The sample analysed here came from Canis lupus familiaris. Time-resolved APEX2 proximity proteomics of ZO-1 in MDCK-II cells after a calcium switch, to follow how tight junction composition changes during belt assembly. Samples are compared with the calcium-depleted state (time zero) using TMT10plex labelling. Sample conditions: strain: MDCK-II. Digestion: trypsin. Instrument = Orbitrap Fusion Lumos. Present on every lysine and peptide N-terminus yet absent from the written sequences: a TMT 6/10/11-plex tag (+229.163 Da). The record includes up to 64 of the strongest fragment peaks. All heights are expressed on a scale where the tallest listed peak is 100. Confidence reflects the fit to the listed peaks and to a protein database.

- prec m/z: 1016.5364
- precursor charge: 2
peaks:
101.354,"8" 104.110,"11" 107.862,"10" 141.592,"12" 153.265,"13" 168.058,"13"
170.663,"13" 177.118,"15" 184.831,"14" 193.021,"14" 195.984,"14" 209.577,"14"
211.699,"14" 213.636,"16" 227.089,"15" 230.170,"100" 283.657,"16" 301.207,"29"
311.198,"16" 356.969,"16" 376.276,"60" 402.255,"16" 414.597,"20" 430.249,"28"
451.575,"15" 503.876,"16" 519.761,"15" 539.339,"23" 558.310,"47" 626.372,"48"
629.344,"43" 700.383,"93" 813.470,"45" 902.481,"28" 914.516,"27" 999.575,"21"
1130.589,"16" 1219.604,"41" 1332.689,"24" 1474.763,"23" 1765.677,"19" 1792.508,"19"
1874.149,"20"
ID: AEQAAITSEFESYK (confident)
Modifications: only the fixed ones; Theoretical neutral mass: 2031.0566 Da; Precursor error: +0.8 ppm; Intensity explained: 64%; Backbone bonds with an ion: 11 of 13; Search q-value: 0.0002; Measured neutral mass: 2031.058 Da
What each peak is: 230.170 = intact tag, 301.207 = b1, 376.276 = y1, 402.255 = a2, 430.249 = b2, 539.339 = y2, 558.310 = b3, 626.372 = y3, 629.344 = b4, 700.383 = b5, 813.470 = b6, 902.481 = y5, 914.516 = b7, 1130.589 = b9, 1219.604 = y8, 1332.689 = y9, 1474.763 = y11